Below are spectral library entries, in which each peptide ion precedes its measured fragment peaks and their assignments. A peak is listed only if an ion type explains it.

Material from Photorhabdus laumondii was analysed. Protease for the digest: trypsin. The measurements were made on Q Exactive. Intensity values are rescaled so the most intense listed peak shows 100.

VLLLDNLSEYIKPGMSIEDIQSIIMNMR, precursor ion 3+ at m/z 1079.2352
(1834.89 100) y16;
(326.24 71) b3;
(864.44 62) y7;
(992.50 60) y8;
(982.00 48) y17++;
(1228.11 46) y21++;
(664.33 45) y5;
(1220.61 40) y10;
(1399.18 36) y24++;
(551.24 34) y4;
(1350.65 31) y11 isotope;
(1349.66 31) y11;
(1105.59 31) y9;
(380.15 31) int. SEY;
(917.95 30) y16++;
(1455.73 25) y25++;
(777.41 24) y6;
(781.48 21) b7;
(1341.68 20) y23++;
(651.37 20) b6-NH3;
(1549.77 17) y13;
(1284.66 16) y22++;
(420.20 16) y3;
(1512.27 16) y26++;
(668.40 15) b6;
(764.46 14) b7-NH3;
(1120.07 14) y19++;
(227.18 13) int. LL;
(1962.99 12) y17;
(665.32 12) y5 isotope;
(493.23 12) int. LSEY
Confidence: 99%

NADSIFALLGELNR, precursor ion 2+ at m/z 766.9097
(1032.59 100) y9;
(588.31 66) y5;
(186.09 51) b2;
(885.52 49) y8;
(701.40 43) y6;
(814.48 37) y7;
(370.14 37) b4-H2O;
(388.15 28) b4;
(158.09 27) a2;
(1232.70 19) y11;
(1347.73 18) y12;
(301.11 17) b3;
(1145.67 15) y10;
(175.12 13) y1;
(402.25 12) y3;
(483.22 12) b5-H2O;
(815.49 11) y7 isotope;
(120.08 11) Imm-F;
(531.29 8) y4;
(169.06 8) b2-NH3;
(289.16 7) y2;
(473.24 7) a5;
(203.07 6) int. DS;
(284.09 6) b3-NH3;
(199.18 5) int. LL-CO;
(501.23 5) b5;
(227.18 5) int. LL;
(274.10 5) int. ADS
Confidence: 99%

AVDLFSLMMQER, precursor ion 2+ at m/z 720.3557
(894.42 100) y7;
(286.14 96) b3;
(1041.49 80) y8;
(143.12 48) a2;
(694.30 45) y5;
(1269.60 34) y10;
(171.11 33) b2;
(807.39 28) y6;
(563.26 27) y4;
(120.08 16) Imm-F;
(371.23 16) a4;
(399.22 16) b4;
(1154.57 14) y9;
(201.12 14) int. SL;
(175.12 13) y1;
(229.12 11) int. DL;
(432.22 10) y3;
(376.19 9) int. DLF;
(304.16 5) y2;
(233.17 4) int. LF-CO;
(1023.48 4) y8-H2O;
(215.10 3) int. VD;
(261.16 3) int. LF;
(877.40 3) y7-NH3;
(1024.47 3) y8-H2O isotope;
(328.19 3) int. VDL;
(876.40 3) y7-H2O;
(415.20 3) y3-NH3
Confidence: 99%